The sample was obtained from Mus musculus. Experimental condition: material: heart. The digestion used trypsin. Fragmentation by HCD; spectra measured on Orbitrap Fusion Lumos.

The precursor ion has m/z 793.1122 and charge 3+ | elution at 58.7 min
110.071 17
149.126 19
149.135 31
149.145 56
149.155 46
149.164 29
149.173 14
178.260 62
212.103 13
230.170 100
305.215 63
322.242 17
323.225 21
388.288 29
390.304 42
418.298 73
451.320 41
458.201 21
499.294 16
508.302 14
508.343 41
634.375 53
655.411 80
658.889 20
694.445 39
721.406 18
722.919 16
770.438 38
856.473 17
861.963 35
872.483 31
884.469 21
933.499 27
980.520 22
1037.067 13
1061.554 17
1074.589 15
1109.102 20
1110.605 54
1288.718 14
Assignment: [TMTpro]-ITDSYK[TMTpro]QYDFGK[TMTpro] - 0.99
Mods: a TMTpro tag on the N-terminus, a TMTpro tag on K6 and a TMTpro tag on K12
Chemical formula: C91[13C]21H172N18[15N]6O31
Mass error: +0.0 ppm
Intensity explained: 50%
Backbone bonds with an ion: 10 of 11
Taxon: Mus musculus
Stretches of unproven order: T2-D3
What each peak is:
110.071 17 n/a
149.126 19 n/a
149.135 31 n/a
149.145 56 n/a
149.155 46 n/a
149.164 29 n/a
149.173 14 n/a
178.260 62 n/a
212.103 13 n/a
230.170 100 n/a
305.215 63 cleaved tag
322.242 17 n/a
323.225 21 n/a
388.288 29 n/a
390.304 42 a1
418.298 73 b1
451.320 41 y1
458.201 21 n/a
499.294 16 n/a
508.302 14 n/a
508.343 41 y2
634.375 53 b3
655.411 80 y3
658.889 20 b6++
694.445 39 n/a
721.406 18 b4
722.919 16 b7++
770.438 38 y4
856.473 17 a5
861.963 35 b9++
872.483 31 y9++
884.469 21 b5
933.499 27 y5
980.520 22 y11++
1037.067 13 n/a
1061.554 17 y6
1074.589 15 n/a
1109.102 20 n/a
1110.605 54 n/a
1288.718 14 n/a